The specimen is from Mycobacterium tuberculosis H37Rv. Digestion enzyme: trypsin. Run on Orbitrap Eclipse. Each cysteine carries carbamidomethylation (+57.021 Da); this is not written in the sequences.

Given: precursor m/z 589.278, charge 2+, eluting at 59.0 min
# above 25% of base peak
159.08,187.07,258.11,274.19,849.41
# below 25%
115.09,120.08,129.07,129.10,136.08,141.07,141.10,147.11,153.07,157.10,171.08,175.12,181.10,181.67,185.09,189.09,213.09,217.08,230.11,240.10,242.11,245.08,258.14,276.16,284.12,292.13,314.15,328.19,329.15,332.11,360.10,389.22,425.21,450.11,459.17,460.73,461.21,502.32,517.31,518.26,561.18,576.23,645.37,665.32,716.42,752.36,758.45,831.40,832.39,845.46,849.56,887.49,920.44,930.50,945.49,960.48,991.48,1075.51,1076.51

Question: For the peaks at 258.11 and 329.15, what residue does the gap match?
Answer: gap=71.04; residue=alanine (A); residue mass=71.04

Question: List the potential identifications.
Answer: DAAAPSFEDVR
Confidence in the match: secure

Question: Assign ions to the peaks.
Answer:
* 175.12 = y1
* 274.19 = y2
* 518.26 = y4
* 665.32 = y5
* 752.36 = y6
* 849.41 = y7
* 425.21 = y7^2+
* 920.44 = y8
* 460.73 = y8^2+
* 991.48 = y9
* 187.07 = b2
* 258.11 = b3
* 329.15 = b4
* 831.40 = y7-H2O
* 832.39 = y7-NH3
* 240.10 = b3-H2O
* 159.08 = a2
* 230.11 = a3
* 157.10 = internal-PS-CO
* 185.09 = internal-PS
* 245.08 = internal-ED
* 461.21 = internal-PSFE
* 576.23 = internal-PSFED
* 120.08 = immonium F
Likely interfering peptide: TDDEDVLLEK (2+), giving y1 147.11, b2 217.08, y2 276.16, b3 332.11, y4 502.32, y6 716.42, y7 845.46, y8 960.48, y9 1075.51